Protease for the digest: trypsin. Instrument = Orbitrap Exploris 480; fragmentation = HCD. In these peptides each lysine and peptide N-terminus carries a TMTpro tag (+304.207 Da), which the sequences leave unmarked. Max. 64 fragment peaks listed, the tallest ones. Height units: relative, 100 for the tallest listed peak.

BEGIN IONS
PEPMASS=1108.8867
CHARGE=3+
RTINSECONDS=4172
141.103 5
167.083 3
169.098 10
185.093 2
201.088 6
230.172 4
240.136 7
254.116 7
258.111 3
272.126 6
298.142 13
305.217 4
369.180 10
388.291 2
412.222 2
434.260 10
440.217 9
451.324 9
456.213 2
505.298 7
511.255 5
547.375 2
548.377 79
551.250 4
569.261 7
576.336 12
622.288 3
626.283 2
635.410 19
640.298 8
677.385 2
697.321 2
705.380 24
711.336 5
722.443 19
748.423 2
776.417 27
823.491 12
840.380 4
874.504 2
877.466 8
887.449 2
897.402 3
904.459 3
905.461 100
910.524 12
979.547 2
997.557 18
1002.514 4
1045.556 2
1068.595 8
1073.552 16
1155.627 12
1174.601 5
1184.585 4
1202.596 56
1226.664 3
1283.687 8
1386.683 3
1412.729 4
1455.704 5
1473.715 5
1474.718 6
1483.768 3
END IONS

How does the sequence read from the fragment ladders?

Precursor record: m/z 1108.8867 | charge 3+ | neutral mass 3323.638 Da.

For the y series, read from the C-terminus and start from water plus a proton (19.018):
y1 451.324: +432.306 = K(+304.21)
y2 548.377: +97.053 = P
y3 635.410: +87.033 = S
y4 722.443: +87.033 = S
y5 823.491: +101.048 = T
y6 910.524: +87.033 = S
y7 997.557: +87.033 = S
y8 1068.595: +71.038 = A
y9 1155.627: +87.032 = S
y10 1226.664: +71.037 = A
y11 1283.687: +57.023 = G
y12 1412.729: +129.042 = E
y13 1483.768: +71.039 = A
From the last y ion to the whole peptide (MH+): 1840.88 = a gap, not read here

b series (read from the N-terminus; start 1.007, a proton):
b1 434.260: +433.253 = E with the terminal +304.21
b2 505.298: +71.038 = A
b3 576.336: +71.038 = A
b4 705.380: +129.044 = E
b5 776.417: +71.037 = A
b6 905.461: +129.044 = E
b7 1002.514: +97.053 = P
b8 1073.552: +71.038 = A
b9 1202.596: +129.044 = E
b11 1386.683: +184.087 = possibly P + S
b12 1473.715: +87.032 = S

Across the two ladders, b 1473.715 to the complement of y 1483.768: 368.17 = a gap, not read here

From these steps alone: EAAEAEPAE<gap 184.087>S<gap 368.17>AEGASASSTSSPK.

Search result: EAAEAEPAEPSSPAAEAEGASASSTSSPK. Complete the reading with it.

184.087: PS, 184.085 by calculation
368.17: PAAE, 368.170 by calculation
The whole peptide comes to 3323.614 Da, against 3323.638 measured.

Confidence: confident
Identified fragments: y(1)+ at 451.324, y(2)+ at 548.377, y(3)+ at 635.410, y(4)+ at 722.443, y(5)+ at 823.491, y(6)+ at 910.524, y(7)+ at 997.557, y(8)+ at 1068.595, y(9)+ at 1155.627, y(10)+ at 1226.664, y(11)+ at 1283.687, y(12)+ at 1412.729, y(13)+ at 1483.768, b(1)+ at 434.260, b(2)+ at 505.298, b(3)+ at 576.336, b(4)+ at 705.380, b(5)+ at 776.417, b(6)+ at 905.461, b(7)+ at 1002.514, b(8)+ at 1073.552, b(9)+ at 1202.596, b(11)+ at 1386.683, b(12)+ at 1473.715, y(7)-H2O+ at 979.547, b(6)-H2O+ at 887.449, b(9)-H2O+ at 1184.585, b(12)-H2O+ at 1455.704, a(4)+ at 677.385, a(5)+ at 748.423, a(6)+ at 877.466, a(8)+ at 1045.556, a(9)+ at 1174.601, internal PA-CO at 141.103, internal PS-H2O at 167.083, internal PA at 169.098, internal PS at 185.093, internal AE at 201.088, internal PAA at 240.136, internal AAE-H2O at 254.116, internal AEG at 258.111, internal AAE at 272.126, internal AEP at 298.142, internal AEPA at 369.180, internal PSSPA at 440.217, internal PSSPAA at 511.255, internal PAEPSS at 569.261, tag ion at 305.217, b(12)+ isotope at 1474.718